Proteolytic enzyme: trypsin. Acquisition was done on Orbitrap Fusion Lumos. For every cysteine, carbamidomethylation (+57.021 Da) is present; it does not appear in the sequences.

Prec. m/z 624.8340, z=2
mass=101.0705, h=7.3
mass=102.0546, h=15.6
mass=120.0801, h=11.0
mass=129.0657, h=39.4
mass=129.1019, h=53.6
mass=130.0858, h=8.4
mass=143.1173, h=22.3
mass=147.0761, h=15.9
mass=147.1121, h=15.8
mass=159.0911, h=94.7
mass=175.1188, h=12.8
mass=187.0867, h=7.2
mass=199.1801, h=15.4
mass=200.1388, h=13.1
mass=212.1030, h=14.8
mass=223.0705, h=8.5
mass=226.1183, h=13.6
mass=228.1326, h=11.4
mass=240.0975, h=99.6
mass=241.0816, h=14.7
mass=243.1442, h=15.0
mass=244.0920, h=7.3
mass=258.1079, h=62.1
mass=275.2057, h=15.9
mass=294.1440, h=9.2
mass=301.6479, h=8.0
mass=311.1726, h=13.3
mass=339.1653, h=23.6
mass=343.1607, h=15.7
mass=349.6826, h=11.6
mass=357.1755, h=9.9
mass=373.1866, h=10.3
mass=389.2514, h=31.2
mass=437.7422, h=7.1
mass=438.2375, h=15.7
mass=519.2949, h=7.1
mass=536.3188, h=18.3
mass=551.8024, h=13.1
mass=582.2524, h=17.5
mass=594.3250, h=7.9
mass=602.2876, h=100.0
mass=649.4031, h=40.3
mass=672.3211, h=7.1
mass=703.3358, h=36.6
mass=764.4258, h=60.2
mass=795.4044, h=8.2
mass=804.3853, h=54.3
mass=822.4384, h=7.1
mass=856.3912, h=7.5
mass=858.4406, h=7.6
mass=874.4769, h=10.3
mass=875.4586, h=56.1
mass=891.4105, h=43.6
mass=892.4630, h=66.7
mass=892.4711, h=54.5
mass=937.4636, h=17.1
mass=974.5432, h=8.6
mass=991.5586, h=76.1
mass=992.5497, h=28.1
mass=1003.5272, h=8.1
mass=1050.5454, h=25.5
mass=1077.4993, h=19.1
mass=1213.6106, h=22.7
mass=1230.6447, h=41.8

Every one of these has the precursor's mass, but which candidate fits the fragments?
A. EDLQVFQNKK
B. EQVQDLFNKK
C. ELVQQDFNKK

B, peptide EQVQDLFNKK. Number of matched b and y ions: 3 for A, 10 for B and 4 for C.

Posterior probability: 99%
Explained peaks:
| m/z | ion |
|---|---|
| 240.0975 | b2-H2O |
| 991.5586 | y8 |
| 258.1079 | b2 |
| 764.4258 | y6 |
| 875.4586 | y7-NH3 |
| 892.4711 | y7 |
| 129.1019 | y1-H2O |
| 649.4031 | y5 |
| 389.2514 | y3 |
| 339.1653 | b3-H2O |
| 536.3188 | y4 |
| 582.2524 | b5-H2O |
| 275.2057 | y2 |
| 147.1121 | y1 |
| 343.1607 | VQD internal |
| 438.2375 | y7-NH3^2+ |
| 102.0546 | a1 |
| 243.1442 | NK internal |
| 241.0816 | b2-NH3 |
| 551.8024 | y9-NH3^2+ |
| 200.1388 | QV-CO internal |
| 228.1326 | QV internal |
| 120.0801 | immonium F |
| 874.4769 | y7-H2O |
| 357.1755 | b3 |
| 974.5432 | y8-NH3 |
| 130.0858 | y1-NH3 |
| 244.0920 | QD internal |
| 101.0705 | immonium Q |
| 437.7422 | y7-H2O^2+ |
| 519.2949 | y4-NH3 |